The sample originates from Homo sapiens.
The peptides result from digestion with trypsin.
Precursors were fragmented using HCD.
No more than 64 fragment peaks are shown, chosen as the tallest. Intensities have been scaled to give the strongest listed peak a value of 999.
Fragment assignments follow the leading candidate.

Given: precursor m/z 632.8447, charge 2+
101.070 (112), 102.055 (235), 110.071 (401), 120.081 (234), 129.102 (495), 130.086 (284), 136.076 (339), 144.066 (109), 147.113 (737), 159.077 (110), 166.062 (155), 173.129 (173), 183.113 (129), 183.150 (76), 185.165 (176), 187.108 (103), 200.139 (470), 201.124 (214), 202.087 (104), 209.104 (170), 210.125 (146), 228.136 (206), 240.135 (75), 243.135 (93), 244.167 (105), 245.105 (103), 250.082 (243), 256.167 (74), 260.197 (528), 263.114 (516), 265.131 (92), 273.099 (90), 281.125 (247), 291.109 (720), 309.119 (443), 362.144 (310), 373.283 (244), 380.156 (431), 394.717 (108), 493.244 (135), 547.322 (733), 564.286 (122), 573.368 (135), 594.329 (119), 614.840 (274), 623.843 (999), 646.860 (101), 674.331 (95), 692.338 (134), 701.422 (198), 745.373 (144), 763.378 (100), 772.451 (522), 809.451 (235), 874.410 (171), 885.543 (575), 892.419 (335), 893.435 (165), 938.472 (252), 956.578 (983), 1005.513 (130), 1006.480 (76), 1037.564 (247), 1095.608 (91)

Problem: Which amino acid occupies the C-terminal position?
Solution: The residue is lysine (K).

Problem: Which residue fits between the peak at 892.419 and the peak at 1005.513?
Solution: The residue matching the gap of 113.094 is leucine or isoleucine (L/I), residue mass 113.084.

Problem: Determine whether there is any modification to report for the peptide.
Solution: Yes. Reportable: acetylation on the N-terminus.

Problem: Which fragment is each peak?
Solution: imm. Q at 101.070, imm. E at 102.055, imm. H at 110.071, y1-H2O at 129.102, y1-NH3 at 130.086, a1 at 144.066, y1 at 147.113, int. HA at 209.104, int. EL at 243.135, int. ALA at 256.167, y2 at 260.197, a2 at 281.125, b2-H2O at 291.109, b2 at 309.119, b3-H2O at 362.144, y3 at 373.283, b3 at 380.156, b4 at 493.244, y10^2+ at 547.322, b5 at 564.286, y5 at 573.368, precursor-H2O^2+ at 623.843, b6-H2O at 674.331, b6 at 692.338, y6 at 701.422, b7-H2O at 745.373, b7 at 763.378, y7 at 772.451, b8-H2O at 874.410, y8 at 885.543, b8 at 892.419, y9 at 956.578, b9 at 1005.513

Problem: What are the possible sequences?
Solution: {"(+42.01)-EHALAQAELLK": "99%"}

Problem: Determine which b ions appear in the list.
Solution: b2, b3, b4, b5, b6, b7, b8 and b9.